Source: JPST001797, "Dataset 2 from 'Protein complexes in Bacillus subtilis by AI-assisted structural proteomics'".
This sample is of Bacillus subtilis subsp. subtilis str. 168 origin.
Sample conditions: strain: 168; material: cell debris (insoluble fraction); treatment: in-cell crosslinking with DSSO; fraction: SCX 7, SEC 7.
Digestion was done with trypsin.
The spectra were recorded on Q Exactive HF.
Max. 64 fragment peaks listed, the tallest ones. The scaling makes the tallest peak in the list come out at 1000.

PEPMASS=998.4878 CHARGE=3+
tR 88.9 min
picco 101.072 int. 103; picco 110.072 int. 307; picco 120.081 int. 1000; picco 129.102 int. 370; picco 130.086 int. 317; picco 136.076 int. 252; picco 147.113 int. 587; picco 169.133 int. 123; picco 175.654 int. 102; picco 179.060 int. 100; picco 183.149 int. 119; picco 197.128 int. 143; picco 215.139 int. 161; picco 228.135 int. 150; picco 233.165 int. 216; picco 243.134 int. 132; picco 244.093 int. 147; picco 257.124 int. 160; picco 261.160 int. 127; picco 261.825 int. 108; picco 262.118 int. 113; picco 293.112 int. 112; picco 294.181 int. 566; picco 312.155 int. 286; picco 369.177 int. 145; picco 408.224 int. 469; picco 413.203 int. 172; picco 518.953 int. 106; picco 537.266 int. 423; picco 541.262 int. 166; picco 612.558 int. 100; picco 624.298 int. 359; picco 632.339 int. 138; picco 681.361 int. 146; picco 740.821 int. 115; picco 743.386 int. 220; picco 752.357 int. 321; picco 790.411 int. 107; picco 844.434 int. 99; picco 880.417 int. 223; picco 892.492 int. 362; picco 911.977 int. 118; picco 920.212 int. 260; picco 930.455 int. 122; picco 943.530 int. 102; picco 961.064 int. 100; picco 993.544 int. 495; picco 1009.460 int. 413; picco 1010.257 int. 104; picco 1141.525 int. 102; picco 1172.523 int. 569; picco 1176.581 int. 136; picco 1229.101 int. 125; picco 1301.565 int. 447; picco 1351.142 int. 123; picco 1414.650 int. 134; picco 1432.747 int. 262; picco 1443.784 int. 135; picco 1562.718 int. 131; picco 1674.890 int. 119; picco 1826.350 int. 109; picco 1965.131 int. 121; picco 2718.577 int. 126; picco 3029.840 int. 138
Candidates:
* KFNIEFITPVDGAFLEYEQQSENFK (confidence 0.99)
Error: -2.6 ppm | Bonds covered: 16 of 24 | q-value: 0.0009 | Source protein: DNA-directed RNA polymerase subunit epsilon (rpoY, O31718) | Taxon: Bacillus subtilis | Observed mass: 2992.442 Da | Stretches of unproven order: K1-E5, F6-I7, P9-G12
Ion assignments:
147.113	y1
294.181	y2
408.224	y3
537.266	y4
624.298	y5
752.357	y6
880.417	y7
1009.460	y8
1172.523	y9
1301.565	y10
1414.650	y11
632.339	b5
892.492	b7
993.544	b8
681.361	b12^2
1432.747	b13
790.411	b14^2
1229.101	b21^2
129.102	y1-H2O
130.086	y1-NH3
1351.142	y23-NH3^2
1674.890	b15-H2O
1176.581	b20-H2O^2
169.133	int(PV-CO)
197.128	int(PV)
215.139	int(IT)
228.135	int(NI)
233.165	int(FI-CO)
243.134	int(IE)
244.093	int(EN)
257.124	int(QQ)
261.160	int(FI)
262.118	int(FN)
293.112	int(EY)
312.155	int(PVD)
369.177	int(PVDG)
413.203	int(TPVD)
101.072	Imm-Q
120.081	Imm-F
136.076	Imm-Y